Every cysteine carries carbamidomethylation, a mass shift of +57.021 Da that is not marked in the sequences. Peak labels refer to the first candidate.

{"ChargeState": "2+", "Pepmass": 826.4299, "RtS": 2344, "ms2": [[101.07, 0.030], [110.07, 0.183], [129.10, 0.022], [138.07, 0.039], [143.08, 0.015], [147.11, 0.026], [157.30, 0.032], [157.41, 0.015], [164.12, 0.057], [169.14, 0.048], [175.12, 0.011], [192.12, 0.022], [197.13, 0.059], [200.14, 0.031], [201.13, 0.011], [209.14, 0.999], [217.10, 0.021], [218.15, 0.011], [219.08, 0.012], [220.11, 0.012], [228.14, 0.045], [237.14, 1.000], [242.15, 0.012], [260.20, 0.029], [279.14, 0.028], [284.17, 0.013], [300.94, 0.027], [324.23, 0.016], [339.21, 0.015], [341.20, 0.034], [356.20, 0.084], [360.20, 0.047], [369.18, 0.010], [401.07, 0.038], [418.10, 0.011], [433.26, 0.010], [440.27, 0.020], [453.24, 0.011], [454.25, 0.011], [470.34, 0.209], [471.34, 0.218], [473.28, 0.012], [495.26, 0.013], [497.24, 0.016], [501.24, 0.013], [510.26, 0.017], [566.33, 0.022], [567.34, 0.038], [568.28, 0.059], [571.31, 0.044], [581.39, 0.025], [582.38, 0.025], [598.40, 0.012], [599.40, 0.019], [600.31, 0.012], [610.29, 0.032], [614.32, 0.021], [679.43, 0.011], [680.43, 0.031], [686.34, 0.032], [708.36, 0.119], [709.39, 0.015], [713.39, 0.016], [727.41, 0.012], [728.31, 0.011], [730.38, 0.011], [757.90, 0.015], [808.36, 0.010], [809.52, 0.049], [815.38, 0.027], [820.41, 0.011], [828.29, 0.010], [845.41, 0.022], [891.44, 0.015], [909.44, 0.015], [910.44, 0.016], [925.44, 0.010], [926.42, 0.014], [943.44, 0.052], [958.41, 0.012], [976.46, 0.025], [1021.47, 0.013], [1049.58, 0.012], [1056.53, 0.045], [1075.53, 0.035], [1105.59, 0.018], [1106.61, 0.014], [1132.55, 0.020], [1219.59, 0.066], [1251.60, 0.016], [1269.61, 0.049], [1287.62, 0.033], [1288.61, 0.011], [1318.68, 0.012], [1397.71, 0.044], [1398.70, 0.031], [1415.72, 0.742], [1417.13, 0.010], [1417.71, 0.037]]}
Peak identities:
| m/z | ion |
|---|---|
| 147.11 | y1 |
| 284.17 | y2 |
| 341.20 | y3 |
| 440.27 | y4 |
| 571.31 | y5 |
| 686.34 | y6 |
| 815.38 | y7 |
| 943.44 | y8 |
| 1056.53 | y9 |
| 1219.59 | y10 |
| 610.29 | y10++ |
| 1318.68 | y11 |
| 1415.72 | y12 |
| 708.36 | y12++ |
| 757.90 | y13++ |
| 237.14 | b2 |
| 433.26 | b4 |
| 129.10 | y1-H2O |
| 925.44 | y8-H2O |
| 926.42 | y8-NH3 |
| 1397.71 | y12-H2O |
| 1398.70 | y12-NH3 |
| 209.14 | a2 |
| 169.14 | internal VP-CO |
| 197.13 | internal VP |
| 242.15 | internal IQ |
| 360.20 | internal PVY |
| 473.28 | internal PVYI |
| 730.38 | internal PVYIQE |
| 101.07 | Imm-Q |
| 110.07 | Imm-H |
Top hit: HVPVYIQEDMVGHK - almost certain, 99%
Share of listed intensity explained: 67%
Cleavages seen: 13 of 13
Protein match: Small ribosomal subunit protein uS19 (rpsS, A0A2R7ZUA7)
Residues: 57-70
Protein's organism: Carnobacterium divergens
Precursor neutral mass: 1650.845 Da

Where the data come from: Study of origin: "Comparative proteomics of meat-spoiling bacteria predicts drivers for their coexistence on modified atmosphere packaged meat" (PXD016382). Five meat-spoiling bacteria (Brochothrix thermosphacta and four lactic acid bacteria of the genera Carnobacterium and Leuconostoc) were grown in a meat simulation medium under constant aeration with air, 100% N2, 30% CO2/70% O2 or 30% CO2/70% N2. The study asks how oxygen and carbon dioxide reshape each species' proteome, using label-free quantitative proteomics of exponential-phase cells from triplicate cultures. Experimental condition: material: bacterial cells; medium: meat simulation medium; time: exponential growth phase. The protein sample was treated with trypsin for digestion. The mass spectrometer used was Q Exactive HF-X, with HCD as the fragmentation method.